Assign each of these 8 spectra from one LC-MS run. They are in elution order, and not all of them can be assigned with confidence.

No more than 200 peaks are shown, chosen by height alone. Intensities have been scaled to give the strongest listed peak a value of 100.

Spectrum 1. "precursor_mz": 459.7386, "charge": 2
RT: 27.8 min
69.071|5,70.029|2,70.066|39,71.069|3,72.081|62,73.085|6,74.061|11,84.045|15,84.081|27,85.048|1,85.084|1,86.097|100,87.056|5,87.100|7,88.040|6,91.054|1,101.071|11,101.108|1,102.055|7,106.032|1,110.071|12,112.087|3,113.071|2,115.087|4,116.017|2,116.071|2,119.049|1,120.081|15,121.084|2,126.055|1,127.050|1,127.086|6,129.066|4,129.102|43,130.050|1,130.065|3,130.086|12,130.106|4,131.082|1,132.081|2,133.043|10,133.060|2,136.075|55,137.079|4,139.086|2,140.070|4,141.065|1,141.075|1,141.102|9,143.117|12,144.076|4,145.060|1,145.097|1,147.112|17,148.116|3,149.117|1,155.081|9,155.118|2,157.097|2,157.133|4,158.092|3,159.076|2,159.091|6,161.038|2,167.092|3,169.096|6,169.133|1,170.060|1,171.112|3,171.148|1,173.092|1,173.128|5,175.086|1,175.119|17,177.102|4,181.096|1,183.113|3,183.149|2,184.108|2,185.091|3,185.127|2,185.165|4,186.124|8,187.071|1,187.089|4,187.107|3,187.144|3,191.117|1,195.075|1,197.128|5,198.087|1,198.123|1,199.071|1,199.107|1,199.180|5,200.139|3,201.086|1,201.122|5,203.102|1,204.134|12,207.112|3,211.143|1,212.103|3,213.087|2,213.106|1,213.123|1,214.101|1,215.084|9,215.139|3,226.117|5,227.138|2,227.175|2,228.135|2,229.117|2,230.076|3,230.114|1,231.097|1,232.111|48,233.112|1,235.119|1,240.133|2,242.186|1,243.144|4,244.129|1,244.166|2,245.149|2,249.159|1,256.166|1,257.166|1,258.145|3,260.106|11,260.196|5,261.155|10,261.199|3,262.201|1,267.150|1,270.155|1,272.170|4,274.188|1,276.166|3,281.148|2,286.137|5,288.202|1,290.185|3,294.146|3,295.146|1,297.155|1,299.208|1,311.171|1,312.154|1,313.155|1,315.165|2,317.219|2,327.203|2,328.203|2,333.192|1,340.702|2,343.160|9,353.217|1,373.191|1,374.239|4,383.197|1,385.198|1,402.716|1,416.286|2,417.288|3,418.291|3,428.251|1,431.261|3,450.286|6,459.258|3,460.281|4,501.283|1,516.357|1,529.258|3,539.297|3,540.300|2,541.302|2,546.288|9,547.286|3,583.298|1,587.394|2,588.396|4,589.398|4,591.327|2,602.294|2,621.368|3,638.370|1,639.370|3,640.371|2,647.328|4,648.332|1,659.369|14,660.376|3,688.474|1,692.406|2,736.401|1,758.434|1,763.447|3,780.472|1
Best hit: C(cam)VID(cam)GIGK (tentative, 60%)
Measured neutral mass: 917.463 Da
Peak assignments:
72.081 → immonium V
73.085 → immonium V iso1
84.081 → immonium K-NH3
85.084 → immonium K-NH3 iso1
86.097 → immonium L/I
87.100 → immonium L/I iso1
101.108 → immonium K
129.102 → y1-H2O
130.086 → y1-NH3
133.043 → a1
147.112 → y1
148.116 → y1 iso1
186.124 → y2-H2O
187.107 → y2-NH3
204.134 → y2
228.135 → internal-GIG
232.111 → a2
233.112 → a2 iso1
260.106 → b2
299.208 → y3-H2O
317.219 → y3
343.160 → internal-ID(cam)G
373.191 → b3
374.239 → y4
529.258 → y5-NH3
546.288 → y5
659.369 → y6
660.376 → y6 iso1
758.434 → y7

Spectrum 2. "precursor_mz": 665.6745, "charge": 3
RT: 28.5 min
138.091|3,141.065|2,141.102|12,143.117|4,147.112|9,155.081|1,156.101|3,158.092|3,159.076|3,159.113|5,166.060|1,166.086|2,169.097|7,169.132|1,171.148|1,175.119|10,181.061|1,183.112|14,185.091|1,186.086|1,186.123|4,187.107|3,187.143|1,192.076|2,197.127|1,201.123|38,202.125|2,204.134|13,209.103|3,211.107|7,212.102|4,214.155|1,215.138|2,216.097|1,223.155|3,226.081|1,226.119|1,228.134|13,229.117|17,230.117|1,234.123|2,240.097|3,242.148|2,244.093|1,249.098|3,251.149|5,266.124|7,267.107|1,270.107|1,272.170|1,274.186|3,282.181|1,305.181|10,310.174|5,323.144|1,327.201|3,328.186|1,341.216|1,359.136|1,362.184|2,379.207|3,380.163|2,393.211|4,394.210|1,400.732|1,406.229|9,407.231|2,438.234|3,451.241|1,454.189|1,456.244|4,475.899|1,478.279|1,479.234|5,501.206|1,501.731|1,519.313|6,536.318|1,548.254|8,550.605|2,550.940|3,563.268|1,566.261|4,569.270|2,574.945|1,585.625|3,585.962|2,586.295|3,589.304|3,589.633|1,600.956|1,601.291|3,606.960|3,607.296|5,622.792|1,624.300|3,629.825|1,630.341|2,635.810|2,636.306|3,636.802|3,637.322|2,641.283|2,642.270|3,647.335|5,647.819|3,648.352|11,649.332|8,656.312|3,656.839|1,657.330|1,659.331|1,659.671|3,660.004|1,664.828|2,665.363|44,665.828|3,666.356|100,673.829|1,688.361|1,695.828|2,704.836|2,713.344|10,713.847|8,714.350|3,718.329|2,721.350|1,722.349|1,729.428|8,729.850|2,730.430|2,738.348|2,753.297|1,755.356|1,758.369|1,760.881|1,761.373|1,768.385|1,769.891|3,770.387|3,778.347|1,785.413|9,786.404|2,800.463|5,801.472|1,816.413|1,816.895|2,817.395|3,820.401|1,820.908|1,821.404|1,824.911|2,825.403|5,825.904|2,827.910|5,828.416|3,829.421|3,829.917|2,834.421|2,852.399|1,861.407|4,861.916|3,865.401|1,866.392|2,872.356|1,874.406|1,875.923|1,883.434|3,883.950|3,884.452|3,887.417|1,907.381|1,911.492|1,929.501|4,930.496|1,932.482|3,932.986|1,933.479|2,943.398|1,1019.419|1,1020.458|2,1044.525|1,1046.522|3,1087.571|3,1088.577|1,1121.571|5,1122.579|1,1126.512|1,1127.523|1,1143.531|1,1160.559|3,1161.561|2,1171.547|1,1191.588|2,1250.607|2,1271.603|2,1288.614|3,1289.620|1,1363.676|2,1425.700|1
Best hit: unknown
Measured neutral mass: 1994.002 Da

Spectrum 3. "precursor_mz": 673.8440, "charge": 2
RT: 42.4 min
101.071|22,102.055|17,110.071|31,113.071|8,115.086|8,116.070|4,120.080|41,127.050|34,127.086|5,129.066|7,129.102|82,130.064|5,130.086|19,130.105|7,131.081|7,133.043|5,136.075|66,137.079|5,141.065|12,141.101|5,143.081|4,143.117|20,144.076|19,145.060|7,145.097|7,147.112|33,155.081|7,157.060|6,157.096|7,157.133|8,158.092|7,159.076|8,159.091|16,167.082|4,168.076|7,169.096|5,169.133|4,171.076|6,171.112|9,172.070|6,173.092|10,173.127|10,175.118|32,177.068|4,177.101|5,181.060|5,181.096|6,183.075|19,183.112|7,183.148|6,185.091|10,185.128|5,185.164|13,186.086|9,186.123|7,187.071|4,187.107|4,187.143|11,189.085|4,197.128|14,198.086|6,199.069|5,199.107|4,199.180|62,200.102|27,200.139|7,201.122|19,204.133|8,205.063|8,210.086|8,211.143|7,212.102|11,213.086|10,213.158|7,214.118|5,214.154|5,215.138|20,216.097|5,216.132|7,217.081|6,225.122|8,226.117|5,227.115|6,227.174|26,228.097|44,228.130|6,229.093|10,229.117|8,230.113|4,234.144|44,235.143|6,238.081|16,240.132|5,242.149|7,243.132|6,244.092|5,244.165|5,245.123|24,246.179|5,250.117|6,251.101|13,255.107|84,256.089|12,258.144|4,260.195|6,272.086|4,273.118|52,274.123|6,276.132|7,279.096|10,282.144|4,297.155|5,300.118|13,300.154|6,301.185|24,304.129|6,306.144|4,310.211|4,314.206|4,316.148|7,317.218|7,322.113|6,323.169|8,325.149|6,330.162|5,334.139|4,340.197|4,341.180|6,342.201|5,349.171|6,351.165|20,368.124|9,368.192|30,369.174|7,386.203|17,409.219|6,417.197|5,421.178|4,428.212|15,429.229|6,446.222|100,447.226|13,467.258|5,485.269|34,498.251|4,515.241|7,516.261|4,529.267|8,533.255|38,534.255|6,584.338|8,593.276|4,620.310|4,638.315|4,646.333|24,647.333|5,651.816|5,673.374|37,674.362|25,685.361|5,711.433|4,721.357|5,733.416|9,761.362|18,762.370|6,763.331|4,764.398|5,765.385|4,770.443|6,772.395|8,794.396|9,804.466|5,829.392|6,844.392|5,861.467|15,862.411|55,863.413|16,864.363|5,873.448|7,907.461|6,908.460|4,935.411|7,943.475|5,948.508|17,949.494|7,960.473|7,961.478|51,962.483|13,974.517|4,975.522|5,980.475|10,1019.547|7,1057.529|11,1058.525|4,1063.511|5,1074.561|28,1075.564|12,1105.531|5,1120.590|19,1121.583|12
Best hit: (cam)-NTLVTDLSPDSK (fair, 65%)
Measured neutral mass: 1345.673 Da
Peak assignments:
129.102 → y1-H2O
130.086 → y1-NH3
130.105 → y1-H2O iso1
144.076 → a1
147.112 → y1
172.070 → b1
216.132 → y2-H2O
234.144 → y2
245.123 → a2
255.107 → b2-H2O
256.089 → b2-NH3
273.118 → b2
274.123 → b2 iso1
300.118 → internal-SPD
314.206 → internal-TLV
316.148 → internal-VTD
330.162 → internal-TDL
349.171 → y3
368.192 → b3-H2O
369.174 → b3-NH3
386.203 → b3
417.197 → internal-TDLS
428.212 → y4-H2O
429.229 → internal-LVTD
446.222 → y4
447.226 → y4 iso1
467.258 → b4-H2O
485.269 → b4
515.241 → y5-H2O
529.267 → y10-NH3++
533.255 → y5
534.255 → y5 iso1
646.333 → y6
647.333 → y6 iso1
761.362 → y7
762.370 → y7 iso1
844.392 → y8-H2O
862.411 → y8
863.413 → y8 iso1
943.475 → y9-H2O
961.478 → y9
962.483 → y9 iso1
1057.529 → y10-NH3
1058.525 → y10-NH3 iso1
1074.561 → y10
1075.564 → y10 iso1

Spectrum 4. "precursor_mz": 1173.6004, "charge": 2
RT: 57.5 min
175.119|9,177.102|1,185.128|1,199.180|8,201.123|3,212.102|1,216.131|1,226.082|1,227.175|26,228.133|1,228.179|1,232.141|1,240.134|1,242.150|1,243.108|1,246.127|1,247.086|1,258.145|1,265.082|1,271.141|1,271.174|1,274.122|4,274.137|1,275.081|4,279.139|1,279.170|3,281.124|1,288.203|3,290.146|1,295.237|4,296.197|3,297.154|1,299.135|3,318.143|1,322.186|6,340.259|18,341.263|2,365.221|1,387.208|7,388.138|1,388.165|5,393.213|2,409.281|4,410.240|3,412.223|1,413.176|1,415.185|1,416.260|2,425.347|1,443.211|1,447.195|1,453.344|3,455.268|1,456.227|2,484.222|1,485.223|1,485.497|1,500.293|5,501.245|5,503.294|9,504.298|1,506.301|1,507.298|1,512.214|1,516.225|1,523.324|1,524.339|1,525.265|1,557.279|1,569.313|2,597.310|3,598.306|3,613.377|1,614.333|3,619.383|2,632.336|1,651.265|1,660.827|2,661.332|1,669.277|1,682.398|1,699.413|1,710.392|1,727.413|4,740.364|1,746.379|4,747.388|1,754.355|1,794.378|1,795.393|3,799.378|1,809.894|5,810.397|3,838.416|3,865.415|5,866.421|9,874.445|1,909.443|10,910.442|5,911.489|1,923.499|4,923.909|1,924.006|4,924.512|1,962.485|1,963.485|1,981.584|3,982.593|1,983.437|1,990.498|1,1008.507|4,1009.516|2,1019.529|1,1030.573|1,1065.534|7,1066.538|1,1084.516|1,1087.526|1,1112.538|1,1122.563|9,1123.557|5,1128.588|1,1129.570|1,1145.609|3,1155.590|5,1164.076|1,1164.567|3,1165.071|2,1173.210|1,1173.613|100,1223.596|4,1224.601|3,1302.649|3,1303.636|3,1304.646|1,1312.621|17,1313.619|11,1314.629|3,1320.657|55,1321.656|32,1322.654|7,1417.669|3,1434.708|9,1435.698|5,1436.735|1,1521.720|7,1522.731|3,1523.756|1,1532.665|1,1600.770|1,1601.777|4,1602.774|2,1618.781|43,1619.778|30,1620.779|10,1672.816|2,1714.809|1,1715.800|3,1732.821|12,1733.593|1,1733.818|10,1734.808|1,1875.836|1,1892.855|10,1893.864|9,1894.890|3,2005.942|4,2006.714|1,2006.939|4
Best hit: LLILC(cam)NPSNPTGGVYNESQLR with an M+1 precursor (firm, 99%)
PTMs: carbamidomethylation on C5; Measured neutral mass: 2345.186 Da (M+1 peak)
Peak assignments:
175.119 → y1
199.180 → a2
212.102 → internal-NP
227.175 → b2
228.179 → b2 iso1
242.150 → internal-QL
246.127 → internal-LC(cam)-CO
247.086 → internal-C(cam)N-CO
271.174 → y2-NH3
274.122 → internal-LC(cam)
275.081 → internal-C(cam)N
281.124 → internal-NPS-H2O
288.203 → y2
299.135 → internal-NPS
340.259 → b3
341.263 → b3 iso1
387.208 → internal-ILC(cam)
388.165 → internal-LC(cam)N
413.176 → internal-NPSN
416.260 → y3
425.347 → a4
453.344 → b4
500.293 → internal-LILC(cam)
501.245 → internal-ILC(cam)N
503.294 → y4
504.298 → y4 iso1
613.377 → b5
614.333 → y5-H2O
632.336 → y5
660.827 → y12++
661.332 → y12++ iso1
710.392 → b6-NH3
727.413 → b6
746.379 → y6
747.388 → y6 iso1
809.894 → y15++
810.397 → y15++ iso1
909.443 → y7
910.442 → y7 iso1
911.489 → b8
990.498 → y8-H2O
1008.507 → y8
1009.516 → y8 iso1
1065.534 → y9
1066.538 → y9 iso1
1122.563 → y10
1123.557 → y10 iso1
1223.596 → y11
1224.601 → y11 iso1
1302.649 → y12-H2O
1303.636 → y12-NH3
1304.646 → y12-NH3 iso1
1320.657 → y12
1321.656 → y12 iso1
1322.654 → y12 iso2
1417.669 → y13-NH3
1434.708 → y13
1521.720 → y14
1522.731 → y14 iso1
1600.770 → y15-H2O
1601.777 → y15-H2O iso1
1602.774 → y15-H2O iso2
1618.781 → y15
1619.778 → y15 iso1
1620.779 → y15 iso2
1714.809 → y16-H2O
1715.800 → y16-NH3
1732.821 → y16
1733.818 → y16 iso1
1734.808 → y16 iso2
1875.836 → y17-NH3
1892.855 → y17
1893.864 → y17 iso1
2005.942 → y18
2006.939 → y18 iso1

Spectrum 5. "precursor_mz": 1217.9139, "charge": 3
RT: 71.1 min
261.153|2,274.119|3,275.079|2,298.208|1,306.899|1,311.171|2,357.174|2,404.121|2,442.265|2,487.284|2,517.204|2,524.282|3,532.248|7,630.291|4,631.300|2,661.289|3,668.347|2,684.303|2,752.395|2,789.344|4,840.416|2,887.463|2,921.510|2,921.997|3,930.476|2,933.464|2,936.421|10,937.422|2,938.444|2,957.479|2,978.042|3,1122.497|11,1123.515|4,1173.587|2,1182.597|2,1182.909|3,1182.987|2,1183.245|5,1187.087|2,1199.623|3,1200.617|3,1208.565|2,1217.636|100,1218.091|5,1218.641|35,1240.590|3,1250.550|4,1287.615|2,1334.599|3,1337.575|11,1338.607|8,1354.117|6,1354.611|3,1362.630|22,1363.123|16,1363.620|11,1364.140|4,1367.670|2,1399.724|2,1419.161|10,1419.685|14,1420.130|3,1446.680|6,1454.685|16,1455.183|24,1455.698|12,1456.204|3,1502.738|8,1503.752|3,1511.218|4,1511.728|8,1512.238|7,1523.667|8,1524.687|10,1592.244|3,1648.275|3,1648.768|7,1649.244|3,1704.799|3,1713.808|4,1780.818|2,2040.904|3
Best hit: LLENC(cam)IALGSTARPDTSAGTVWSQWFQENQDR with an M+1 precursor (good, 90%)
PTMs: carbamidomethylation on C5; Measured neutral mass: 3650.720 Da (M+1 peak)
Peak assignments:
274.119 → internal-WS
275.079 → internal-NC(cam)
357.174 → internal-LEN
404.121 → internal-ENC(cam)
517.204 → internal-LENC(cam)
532.248 → y4
630.291 → b5
631.300 → b5 iso1
661.289 → y5
789.344 → y6
936.421 → y7
937.422 → y7 iso1
1122.497 → y8
1250.550 → y9
1337.575 → y10
1354.117 → y24-NH3++
1354.611 → y24-NH3++ iso1
1362.630 → y24++
1363.123 → y24++ iso1
1363.620 → y24++ iso2
1399.724 → b13
1419.161 → y25++
1454.685 → y26++
1455.183 → y26++ iso1
1502.738 → y27-NH3++
1511.218 → y27++
1511.728 → y27++ iso1
1512.238 → y27++ iso2
1523.667 → y11
1648.275 → y29++
1648.768 → y29++ iso1
1780.818 → y14

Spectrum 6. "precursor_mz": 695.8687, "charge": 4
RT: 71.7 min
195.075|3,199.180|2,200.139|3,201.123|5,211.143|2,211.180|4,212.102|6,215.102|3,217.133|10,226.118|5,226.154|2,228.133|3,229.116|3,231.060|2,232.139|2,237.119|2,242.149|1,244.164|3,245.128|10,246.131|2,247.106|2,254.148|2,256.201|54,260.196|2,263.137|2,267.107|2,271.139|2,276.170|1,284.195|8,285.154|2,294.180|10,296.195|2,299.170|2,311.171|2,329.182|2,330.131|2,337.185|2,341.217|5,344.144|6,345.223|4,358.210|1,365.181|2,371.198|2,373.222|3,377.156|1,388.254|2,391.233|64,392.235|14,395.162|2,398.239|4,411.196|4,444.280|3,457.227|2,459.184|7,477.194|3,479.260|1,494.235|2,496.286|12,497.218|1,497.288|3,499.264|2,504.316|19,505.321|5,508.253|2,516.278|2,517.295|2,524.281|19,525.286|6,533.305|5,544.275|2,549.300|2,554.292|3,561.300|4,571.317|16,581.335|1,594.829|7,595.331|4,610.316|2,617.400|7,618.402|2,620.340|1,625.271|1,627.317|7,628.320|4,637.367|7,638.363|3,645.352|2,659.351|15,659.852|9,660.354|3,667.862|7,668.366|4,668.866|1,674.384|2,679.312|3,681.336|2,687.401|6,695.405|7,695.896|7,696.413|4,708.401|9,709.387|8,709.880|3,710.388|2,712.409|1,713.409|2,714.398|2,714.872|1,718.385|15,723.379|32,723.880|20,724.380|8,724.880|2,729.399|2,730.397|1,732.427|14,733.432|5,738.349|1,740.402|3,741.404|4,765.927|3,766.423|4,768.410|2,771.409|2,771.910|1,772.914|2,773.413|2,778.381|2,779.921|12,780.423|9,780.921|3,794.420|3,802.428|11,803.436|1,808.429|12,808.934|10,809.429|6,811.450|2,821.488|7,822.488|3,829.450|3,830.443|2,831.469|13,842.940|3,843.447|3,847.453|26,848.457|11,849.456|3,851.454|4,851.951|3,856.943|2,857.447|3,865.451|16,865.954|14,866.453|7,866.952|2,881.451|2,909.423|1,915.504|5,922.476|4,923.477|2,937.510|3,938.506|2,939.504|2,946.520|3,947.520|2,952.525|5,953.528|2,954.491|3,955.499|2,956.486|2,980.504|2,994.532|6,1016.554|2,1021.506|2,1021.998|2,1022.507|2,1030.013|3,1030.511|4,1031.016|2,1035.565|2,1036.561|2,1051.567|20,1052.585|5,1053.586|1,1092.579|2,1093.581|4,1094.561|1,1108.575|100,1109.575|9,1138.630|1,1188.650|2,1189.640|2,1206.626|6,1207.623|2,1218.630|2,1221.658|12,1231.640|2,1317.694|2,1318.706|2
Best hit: (cam)-AAQMGILALMVHEQLGNVDDILPFK (speculative, 20%); alternatively AAQMGILALMVH(cam)EQLGNVDDILPFK (speculative, 10%)
Measured neutral mass: 2779.446 Da
Peak assignments (top candidate):
276.170 → y2-H2O
294.180 → y2
373.222 → y3-H2O
391.233 → y3
392.235 → y3 iso1
504.316 → y4
505.321 → y4 iso1
617.400 → y5
618.402 → y5 iso1
732.427 → y6
733.432 → y6 iso1
829.450 → y7-H2O
847.453 → y7
848.457 → y7 iso1
849.456 → y7 iso2
946.520 → y8
947.520 → y8 iso1
1218.630 → y22-NH3++

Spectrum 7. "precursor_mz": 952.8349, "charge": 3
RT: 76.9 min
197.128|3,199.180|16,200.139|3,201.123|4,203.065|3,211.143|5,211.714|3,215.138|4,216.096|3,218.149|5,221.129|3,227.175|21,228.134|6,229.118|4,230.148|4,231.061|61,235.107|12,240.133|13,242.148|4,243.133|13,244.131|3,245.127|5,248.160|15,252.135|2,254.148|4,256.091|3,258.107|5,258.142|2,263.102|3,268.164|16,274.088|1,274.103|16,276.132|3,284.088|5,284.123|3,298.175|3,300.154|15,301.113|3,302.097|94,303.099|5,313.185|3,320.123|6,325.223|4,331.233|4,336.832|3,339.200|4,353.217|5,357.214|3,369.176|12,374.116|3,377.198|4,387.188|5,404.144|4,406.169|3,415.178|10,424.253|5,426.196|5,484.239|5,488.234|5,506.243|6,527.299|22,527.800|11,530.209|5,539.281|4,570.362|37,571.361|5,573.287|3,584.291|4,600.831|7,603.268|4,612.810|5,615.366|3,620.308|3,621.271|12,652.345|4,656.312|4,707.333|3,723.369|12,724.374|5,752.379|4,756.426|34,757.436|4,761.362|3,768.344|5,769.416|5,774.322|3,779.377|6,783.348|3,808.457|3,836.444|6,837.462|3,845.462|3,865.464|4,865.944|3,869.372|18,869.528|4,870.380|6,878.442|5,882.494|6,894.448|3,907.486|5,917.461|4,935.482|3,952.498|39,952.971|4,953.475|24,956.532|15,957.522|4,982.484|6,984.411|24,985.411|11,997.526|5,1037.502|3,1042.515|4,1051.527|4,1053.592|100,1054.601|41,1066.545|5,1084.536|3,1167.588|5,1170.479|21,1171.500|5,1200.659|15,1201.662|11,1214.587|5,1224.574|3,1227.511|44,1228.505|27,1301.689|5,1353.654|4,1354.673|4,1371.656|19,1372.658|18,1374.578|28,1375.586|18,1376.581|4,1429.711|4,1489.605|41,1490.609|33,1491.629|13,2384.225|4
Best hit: unknown
Measured neutral mass: 2855.483 Da

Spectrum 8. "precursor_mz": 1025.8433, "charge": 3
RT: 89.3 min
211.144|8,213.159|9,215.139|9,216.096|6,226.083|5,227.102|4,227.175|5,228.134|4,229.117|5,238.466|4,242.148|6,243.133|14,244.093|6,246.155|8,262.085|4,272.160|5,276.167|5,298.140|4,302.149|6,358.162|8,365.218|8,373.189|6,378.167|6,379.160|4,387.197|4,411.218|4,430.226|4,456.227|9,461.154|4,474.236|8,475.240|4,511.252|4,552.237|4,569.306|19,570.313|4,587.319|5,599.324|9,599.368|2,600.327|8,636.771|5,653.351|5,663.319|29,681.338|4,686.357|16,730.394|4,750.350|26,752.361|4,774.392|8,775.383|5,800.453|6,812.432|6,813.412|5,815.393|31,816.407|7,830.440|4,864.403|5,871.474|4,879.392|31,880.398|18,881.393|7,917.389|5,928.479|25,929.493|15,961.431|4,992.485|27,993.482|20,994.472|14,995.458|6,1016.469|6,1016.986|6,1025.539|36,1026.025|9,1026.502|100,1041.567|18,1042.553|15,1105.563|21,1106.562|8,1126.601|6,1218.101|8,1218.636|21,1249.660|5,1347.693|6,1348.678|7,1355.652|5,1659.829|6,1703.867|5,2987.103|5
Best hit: IVC(cam)TIGPAC(cam)WNVDQLEILIESGM(ox)NVAR with an M+1 precursor (firm, 99%)
PTMs: carbamidomethylation on C3, carbamidomethylation on C9 and oxidation on M23; Measured neutral mass: 3074.508 Da (M+1 peak)
Peak assignments:
213.159 → b2
246.155 → y2
272.160 → internal-TIG
373.189 → b3
456.227 → b4-H2O
474.236 → b4
475.240 → b4 iso1
569.306 → b5-H2O
570.313 → b5-H2O iso1
587.319 → b5
599.324 → y6-CH4SO
600.327 → y6-CH4SO iso1
663.319 → y6
686.357 → y7-CH4SO
750.350 → y7
812.432 → b8
815.393 → y8-CH4SO
879.392 → y8
880.398 → y8 iso1
928.479 → y9-CH4SO
992.485 → y9
993.482 → y9 iso1
1041.567 → y10-CH4SO
1105.563 → y10
1106.562 → y10 iso1
1218.636 → y11
1347.693 → y12
1703.867 → y15

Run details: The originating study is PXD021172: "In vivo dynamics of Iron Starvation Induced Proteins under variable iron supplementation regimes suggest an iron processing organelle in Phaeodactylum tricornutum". Taxon: Phaeodactylum tricornutum. The sample: material: cells. Protein cleavage by trypsin. Tandem mass spectra were obtained on Q Exactive Plus.